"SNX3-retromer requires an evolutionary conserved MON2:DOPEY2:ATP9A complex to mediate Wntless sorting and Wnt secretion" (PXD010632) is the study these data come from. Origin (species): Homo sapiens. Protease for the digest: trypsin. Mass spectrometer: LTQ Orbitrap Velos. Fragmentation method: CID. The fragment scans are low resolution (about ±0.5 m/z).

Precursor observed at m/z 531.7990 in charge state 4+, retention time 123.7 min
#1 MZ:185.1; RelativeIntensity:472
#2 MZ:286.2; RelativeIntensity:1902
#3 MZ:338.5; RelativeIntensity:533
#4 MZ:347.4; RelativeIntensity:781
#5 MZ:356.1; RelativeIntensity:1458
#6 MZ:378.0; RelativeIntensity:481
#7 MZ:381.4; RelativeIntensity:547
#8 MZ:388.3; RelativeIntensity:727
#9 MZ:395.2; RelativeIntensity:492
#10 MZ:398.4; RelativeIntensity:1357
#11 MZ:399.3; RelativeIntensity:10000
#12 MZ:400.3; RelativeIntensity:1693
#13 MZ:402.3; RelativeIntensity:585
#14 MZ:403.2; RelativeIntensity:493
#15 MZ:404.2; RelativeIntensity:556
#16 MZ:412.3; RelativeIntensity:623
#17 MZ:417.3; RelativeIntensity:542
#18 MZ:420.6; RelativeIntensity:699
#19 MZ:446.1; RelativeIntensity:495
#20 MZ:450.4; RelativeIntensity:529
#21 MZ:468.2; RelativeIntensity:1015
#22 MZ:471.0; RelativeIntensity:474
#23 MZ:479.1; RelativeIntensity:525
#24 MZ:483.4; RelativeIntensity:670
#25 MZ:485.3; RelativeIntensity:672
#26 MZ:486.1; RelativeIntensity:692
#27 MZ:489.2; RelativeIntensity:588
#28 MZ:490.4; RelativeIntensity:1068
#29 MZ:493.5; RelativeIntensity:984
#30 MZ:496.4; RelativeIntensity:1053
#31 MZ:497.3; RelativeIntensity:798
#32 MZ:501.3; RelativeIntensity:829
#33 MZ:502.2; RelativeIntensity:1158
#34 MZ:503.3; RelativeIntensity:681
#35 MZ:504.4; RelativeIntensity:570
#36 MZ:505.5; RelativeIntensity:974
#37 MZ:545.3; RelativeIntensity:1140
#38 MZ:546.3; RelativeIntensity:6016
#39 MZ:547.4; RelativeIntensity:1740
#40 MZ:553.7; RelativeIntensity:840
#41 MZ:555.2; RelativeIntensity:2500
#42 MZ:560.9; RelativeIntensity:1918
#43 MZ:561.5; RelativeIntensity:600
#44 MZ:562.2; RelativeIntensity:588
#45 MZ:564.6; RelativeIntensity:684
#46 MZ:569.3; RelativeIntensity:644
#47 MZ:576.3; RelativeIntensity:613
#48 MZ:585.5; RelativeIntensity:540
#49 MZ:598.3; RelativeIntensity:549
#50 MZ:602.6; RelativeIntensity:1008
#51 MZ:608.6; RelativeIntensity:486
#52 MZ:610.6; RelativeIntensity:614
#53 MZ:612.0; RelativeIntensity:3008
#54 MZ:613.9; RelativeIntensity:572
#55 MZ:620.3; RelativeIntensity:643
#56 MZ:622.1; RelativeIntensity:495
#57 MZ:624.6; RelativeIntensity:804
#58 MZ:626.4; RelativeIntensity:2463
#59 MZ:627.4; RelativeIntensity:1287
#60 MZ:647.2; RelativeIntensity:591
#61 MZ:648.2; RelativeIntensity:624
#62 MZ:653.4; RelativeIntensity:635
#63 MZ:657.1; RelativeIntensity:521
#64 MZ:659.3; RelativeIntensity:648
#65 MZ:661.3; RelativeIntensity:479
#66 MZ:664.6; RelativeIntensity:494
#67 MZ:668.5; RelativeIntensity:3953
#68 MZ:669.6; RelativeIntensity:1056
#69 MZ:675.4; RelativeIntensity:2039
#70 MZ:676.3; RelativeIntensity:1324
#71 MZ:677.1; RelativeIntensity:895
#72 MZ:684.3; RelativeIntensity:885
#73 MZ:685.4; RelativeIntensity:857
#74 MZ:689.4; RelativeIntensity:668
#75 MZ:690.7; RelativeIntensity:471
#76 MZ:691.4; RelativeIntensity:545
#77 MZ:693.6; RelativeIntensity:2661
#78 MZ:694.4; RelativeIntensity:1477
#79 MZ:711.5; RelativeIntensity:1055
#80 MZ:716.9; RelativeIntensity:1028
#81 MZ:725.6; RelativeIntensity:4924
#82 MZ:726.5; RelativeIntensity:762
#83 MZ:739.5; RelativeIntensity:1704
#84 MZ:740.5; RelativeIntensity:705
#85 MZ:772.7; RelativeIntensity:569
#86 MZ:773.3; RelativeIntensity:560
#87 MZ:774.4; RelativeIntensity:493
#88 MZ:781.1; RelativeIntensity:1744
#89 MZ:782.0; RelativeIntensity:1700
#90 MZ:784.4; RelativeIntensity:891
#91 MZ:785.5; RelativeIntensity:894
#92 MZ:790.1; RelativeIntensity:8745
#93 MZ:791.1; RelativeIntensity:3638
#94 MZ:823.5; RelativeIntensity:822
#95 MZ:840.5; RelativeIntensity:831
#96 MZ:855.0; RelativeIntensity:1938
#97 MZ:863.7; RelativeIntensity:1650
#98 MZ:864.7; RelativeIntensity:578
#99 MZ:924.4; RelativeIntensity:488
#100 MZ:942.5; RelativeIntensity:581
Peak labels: y1 (185.1); y2 (286.2); y3 (399.3); y3 isotope (400.3); y4 (546.3); b5 (569.3); b11^2 (612.0); b6 (626.4); b6 isotope (627.4); b12^2 (668.5); y5 (675.4); y11^2 (693.6); a7 (711.5); b13^2 (725.6); b7 (739.5); b7 isotope (740.5); b14-18^2 (781.1); b14^2 (790.1); b15^2 (863.7)
Top hit: K(+8)FVADGIFK(+8)AELNEFLTR(+10), secure
Modifications: a heavy SILAC label on K1, a heavy SILAC label on K9 and a heavy SILAC label on R18
Share of listed intensity explained: 45%
Bonds covered: 10 of 17
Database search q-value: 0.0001
Residues whose order the peaks leave open: K1-D5, F8-E11